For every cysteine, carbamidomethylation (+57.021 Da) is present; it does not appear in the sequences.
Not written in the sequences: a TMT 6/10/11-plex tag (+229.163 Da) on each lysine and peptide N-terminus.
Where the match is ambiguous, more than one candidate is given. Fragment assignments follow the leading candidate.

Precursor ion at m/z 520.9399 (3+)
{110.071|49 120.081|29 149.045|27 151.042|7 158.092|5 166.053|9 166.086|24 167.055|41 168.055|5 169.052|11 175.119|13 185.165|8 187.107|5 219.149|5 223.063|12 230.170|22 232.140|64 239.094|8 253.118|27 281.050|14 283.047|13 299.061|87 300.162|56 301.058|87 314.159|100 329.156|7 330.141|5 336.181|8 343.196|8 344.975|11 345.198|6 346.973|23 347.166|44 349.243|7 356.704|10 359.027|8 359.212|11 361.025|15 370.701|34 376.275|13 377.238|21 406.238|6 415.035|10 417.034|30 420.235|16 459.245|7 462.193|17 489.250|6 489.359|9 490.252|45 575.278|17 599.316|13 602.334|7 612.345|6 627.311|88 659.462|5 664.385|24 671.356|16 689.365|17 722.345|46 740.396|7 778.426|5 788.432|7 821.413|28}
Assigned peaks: 175.119 y1 +R | 232.140 y2 +G | 347.166 y3 +N(+0.98) | 462.193 y4 +D | 575.278 y5 +L | 722.345 y6 +F | 821.413 y7 +V | 359.212 b1 +E | 490.252 b2 +M | 627.311 b3 +H | 314.159 b3²⁺ | 740.396 b4 +I | 370.701 b4²⁺ | 420.235 b5²⁺ +V | 158.092 y1-NH3 | 329.156 y3-H2O | 330.141 y3-NH3 | 599.316 a3 | 110.071 imm. H | 120.081 imm. F | 230.170 cleaved tag
Proposed peptide: EMHIVFLDN(+0.98)GR
Confidence: 99%
Modifications: deamidation on N9 | Calculated monoisotopic mass: 1559.7969 Da | Explained intensity: 47% | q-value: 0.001 | Order taken from the database: none

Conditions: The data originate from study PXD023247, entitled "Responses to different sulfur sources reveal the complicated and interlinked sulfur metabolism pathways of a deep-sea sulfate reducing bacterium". The sample under study is from Oceanidesulfovibrio marinus. Experimental condition: run type: fraction series; strain: CS1; material: cells. The protease here was trypsin. These are HCD spectra acquired on Q Exactive Plus.